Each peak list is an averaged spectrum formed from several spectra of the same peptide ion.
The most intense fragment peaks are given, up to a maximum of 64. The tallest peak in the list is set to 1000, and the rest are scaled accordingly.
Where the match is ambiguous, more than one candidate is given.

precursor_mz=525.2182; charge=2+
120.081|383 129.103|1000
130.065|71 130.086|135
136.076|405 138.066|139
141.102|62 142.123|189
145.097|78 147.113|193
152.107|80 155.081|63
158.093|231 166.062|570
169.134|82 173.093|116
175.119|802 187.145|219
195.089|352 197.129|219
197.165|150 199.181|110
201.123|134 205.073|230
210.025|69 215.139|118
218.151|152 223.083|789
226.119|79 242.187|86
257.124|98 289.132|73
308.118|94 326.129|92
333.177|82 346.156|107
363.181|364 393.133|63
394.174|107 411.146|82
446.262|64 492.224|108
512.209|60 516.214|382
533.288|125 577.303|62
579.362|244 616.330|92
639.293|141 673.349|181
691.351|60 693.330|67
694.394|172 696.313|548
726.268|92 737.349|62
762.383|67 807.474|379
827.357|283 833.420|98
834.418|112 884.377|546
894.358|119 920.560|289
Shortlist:
* (fo)-HGMGFEGMR | confident
PTMs: formylation on the N-terminus
Formula: C43H64N14O13S2
Monoisotopic mass: 1048.4219 Da
Bond coverage: 7 of 8
Source protein: NADP-specific glutamate dehydrogenase (gdhA, P00370)
Taxon: Escherichia coli
Stretches of unproven order: G7-M8
Fragment assignments: 175.12 y1, 363.18 y3, 492.22 y4, 639.29 y5, 696.31 y6, 827.36 y7, 884.38 y8, 166.06 b1, 223.08 b2, 411.15 b4, 158.09 y1-NH3, 289.13 y2-NH3, 346.16 y3-NH3, 205.07 b2-H2O, 393.13 b4-H2O, 726.27 b7-H2O, 138.07 a1, 195.09 a2, 326.13 a3, 516.21 precursor-H2O++, 120.08 Imm-F

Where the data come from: The sample analysed here came from Escherichia coli. Fragmentation by HCD.